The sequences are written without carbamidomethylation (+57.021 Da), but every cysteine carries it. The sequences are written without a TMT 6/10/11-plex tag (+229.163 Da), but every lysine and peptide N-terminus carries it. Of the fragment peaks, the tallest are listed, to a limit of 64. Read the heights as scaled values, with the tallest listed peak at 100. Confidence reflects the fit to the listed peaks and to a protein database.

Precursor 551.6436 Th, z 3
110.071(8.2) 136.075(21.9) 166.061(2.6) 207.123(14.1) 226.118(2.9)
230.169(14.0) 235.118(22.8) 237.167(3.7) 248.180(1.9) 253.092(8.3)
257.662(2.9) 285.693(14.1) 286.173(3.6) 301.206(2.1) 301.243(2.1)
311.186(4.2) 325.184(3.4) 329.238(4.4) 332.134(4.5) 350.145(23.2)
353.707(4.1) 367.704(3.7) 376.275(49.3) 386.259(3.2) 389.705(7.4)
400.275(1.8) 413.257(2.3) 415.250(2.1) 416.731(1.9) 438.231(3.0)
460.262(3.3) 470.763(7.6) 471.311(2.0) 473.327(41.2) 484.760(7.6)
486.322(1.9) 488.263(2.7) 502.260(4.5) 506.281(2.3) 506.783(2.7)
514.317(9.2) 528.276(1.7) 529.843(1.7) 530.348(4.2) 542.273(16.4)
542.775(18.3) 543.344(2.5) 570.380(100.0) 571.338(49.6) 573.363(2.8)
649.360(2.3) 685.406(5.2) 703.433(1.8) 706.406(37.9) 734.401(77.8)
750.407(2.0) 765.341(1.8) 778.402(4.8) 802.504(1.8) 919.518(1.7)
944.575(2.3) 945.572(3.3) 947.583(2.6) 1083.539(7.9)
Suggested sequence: VGQGYPHDPPK
Certainty: 99%
Molecular formula: C70[13C]8H119N17[15N]2O20 | Error: +0.1 ppm | Matched intensity: 84% | Bonds covered: 9 of 10 | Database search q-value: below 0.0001 | From protein: Ubiquitin conjugating enzyme E2 M (UBE2M, A0ABI8APN5) | Measured neutral mass: 1651.909 Da
Peaks accounted for: 570.380 [y3], 734.401 [b5], 571.338 [b4], 376.275 [y1], 473.327 [y2], 706.406 [a5], 350.145 [int. PHD], 235.118 [int. PH], 136.075 [immonium Y], 542.775 [b8++ M+1], 542.273 [b8++], 285.693 [y3++], 207.123 [int. PH-CO], 230.169 [tag ion], 514.317 [b3], 253.092 [int. HD], 110.071 [immonium H], 1083.539 [b8], 484.760 [b7++], 685.406 [y4], 329.238 [b1], 237.167 [y2++], 460.262 [y6++], 386.259 [b2], 543.344 [a4], 301.243 [a1], 486.322 [a3], 919.518 [y6]

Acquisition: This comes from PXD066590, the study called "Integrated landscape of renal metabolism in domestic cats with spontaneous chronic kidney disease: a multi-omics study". The sample was prepared from Felis catus. Conditions of this sample: material: kidney cortex. The proteins had been digested by trypsin. Measured on Orbitrap Fusion Lumos.